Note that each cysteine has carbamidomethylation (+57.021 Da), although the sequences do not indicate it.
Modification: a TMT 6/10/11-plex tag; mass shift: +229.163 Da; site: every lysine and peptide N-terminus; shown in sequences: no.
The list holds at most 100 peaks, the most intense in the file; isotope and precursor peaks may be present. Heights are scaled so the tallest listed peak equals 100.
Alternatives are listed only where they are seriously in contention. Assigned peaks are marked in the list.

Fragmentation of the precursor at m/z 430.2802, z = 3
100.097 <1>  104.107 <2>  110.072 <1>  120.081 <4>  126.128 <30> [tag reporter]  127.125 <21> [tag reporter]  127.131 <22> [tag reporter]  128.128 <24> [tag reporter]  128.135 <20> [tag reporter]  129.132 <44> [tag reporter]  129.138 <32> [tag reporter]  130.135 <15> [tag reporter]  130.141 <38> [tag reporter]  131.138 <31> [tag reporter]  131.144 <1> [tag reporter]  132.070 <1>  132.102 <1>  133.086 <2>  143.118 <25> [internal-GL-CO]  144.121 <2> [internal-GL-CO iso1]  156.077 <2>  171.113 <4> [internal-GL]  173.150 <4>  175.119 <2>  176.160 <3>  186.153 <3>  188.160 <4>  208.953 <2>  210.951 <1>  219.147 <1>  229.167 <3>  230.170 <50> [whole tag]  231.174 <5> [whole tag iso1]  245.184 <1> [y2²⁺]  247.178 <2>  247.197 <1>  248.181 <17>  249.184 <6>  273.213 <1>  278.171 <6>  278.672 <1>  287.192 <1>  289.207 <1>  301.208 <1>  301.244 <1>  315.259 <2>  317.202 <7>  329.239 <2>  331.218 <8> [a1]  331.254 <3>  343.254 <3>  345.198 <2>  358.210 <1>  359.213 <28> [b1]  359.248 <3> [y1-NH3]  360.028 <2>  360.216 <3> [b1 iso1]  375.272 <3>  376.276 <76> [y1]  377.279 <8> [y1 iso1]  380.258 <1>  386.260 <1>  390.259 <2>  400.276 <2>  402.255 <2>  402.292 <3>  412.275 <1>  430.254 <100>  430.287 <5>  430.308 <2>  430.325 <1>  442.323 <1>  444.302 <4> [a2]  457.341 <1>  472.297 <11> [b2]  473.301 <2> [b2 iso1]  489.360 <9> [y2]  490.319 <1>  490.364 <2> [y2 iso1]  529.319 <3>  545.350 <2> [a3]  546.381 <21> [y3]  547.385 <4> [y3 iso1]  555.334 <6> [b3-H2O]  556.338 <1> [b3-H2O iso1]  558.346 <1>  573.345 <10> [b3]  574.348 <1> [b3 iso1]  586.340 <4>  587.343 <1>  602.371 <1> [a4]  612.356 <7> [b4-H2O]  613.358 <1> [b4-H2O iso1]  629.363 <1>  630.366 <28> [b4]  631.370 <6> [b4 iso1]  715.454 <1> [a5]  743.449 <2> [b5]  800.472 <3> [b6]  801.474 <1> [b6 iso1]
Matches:
- ELTGLGLK, probability 0.99
Chemical formula: C53[13C]8H107N11[15N]2O16
Theoretical neutral mass: 1287.8168 Da
Precursor mass error: +1.5 ppm
Cleavages seen: 7 of 7
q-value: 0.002
Observed mass: 1287.819 Da

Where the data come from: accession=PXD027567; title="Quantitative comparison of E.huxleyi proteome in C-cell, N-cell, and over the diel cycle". The sample is from Emiliania huxleyi. Digestion protease: trypsin. Peptides were fragmented with HCD and the spectra were recorded on Q Exactive HF.